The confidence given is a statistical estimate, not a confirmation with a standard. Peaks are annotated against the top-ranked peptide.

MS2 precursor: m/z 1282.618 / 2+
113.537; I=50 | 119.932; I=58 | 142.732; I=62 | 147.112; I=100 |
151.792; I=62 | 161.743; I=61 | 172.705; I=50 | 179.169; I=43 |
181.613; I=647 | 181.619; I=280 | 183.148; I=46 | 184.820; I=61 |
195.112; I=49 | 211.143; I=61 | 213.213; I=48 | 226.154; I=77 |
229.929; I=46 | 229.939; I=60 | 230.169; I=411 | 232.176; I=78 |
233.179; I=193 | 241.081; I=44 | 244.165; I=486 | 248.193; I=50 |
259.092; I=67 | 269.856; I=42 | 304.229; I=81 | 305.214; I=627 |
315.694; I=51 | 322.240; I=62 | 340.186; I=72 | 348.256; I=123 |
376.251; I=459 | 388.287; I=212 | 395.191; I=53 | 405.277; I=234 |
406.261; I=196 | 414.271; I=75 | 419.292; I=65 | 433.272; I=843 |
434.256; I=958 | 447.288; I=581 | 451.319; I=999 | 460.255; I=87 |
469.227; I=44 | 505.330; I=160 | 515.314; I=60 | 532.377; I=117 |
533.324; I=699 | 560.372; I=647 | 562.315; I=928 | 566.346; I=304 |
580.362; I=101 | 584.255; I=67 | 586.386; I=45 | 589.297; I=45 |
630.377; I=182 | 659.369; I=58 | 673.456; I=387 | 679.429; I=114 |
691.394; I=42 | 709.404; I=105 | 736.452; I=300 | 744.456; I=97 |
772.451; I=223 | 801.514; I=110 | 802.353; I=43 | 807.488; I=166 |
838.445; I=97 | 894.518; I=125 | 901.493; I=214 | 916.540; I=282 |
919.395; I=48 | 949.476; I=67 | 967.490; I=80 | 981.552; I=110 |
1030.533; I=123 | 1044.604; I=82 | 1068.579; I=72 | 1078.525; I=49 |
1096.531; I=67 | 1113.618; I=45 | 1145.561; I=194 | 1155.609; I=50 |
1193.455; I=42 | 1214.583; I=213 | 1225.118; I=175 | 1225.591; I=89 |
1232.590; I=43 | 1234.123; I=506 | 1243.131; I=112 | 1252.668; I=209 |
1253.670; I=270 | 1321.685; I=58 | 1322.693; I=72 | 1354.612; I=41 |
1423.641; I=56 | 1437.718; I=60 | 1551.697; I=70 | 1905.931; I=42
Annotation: intact tag 305.214, internal EPL 340.186, a1 405.277, b1 433.272, y1 451.319, internal EPLE 469.227, b2 562.315, y2 566.346, internal PLEED 584.255, b3 659.369, y3 679.429, y4 736.452, a4 744.456, b4 772.451, y5 807.488, y6 894.518, b5 901.493, y7 981.552, b6 1030.533, y8 1068.579, b7 1145.561, y9 1155.609, b8-H3PO4 1214.583, y10 1252.668, y10 isotope 1253.670, y11-H3PO4 1321.685, y11-H3PO4 isotope 1322.693
Match: [TMTpro]-QEPLEEDS[Phospho]PSSSSAGLDK[TMTpro], near certain
PTMs: a TMTpro tag on the N-terminus, phosphorylation on S8 and a TMTpro tag on K18
Elemental formula: C92[13C]14H173N22[15N]4O44P
Monoisotopic mass: 2563.2188 Da
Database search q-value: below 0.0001

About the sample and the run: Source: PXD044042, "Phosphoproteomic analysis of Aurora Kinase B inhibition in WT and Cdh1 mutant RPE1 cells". The material is from Homo sapiens. Sample details: strain: RPE1; material: cells; tmt mix: wild type and Cdh1 mutant, barasertib and untreated. Enzymatic digestion was performed using trypsin. Fragment spectra were generated by HCD and measured on Orbitrap Eclipse.